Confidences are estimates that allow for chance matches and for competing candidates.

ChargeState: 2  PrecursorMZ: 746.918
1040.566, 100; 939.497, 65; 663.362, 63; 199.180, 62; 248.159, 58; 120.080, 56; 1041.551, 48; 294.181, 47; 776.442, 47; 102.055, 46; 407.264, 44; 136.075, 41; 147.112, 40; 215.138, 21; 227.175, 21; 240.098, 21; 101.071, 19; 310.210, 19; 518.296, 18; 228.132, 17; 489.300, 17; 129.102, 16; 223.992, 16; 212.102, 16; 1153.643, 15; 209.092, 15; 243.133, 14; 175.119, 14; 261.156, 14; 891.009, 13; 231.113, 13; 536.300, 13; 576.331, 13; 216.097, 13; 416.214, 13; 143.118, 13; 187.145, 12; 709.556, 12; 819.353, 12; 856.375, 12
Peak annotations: 147.11 y1; 248.16 y2; 489.30 y4; 576.33 y5; 663.36 y6; 776.44 y7; 939.50 y8; 1040.57 y9; 1153.64 y10; 129.10 y1-18; 209.09 b2-18; 536.30 b5-18; 102.06 a1; 187.15 internal IT-28; 199.18 internal II-28; 215.14 internal IT; 216.10 internal SQ; 227.18 internal II; 416.21 internal LSSQ; 101.07 Q immonium; 136.08 Y immonium
Peptide: EPIITYLSSQLTK (confidence 98%)
Monoisotopic mass: 1491.8185 Da | Explained intensity: 63% | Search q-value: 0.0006 | Protein's organism: Dictyostelium discoideum | Order taken from the database: E1-I3, Q10-L11

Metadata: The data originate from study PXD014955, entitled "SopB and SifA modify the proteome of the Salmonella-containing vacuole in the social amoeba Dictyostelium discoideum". The study's record names Dictyostelium discoideum and Salmonella enterica subsp. enterica serovar Typhimurium str. 14028S. Sample details: fraction: gel slice 4. Proteins were cut into peptides with trypsin. Instrument: Q Exactive, HCD.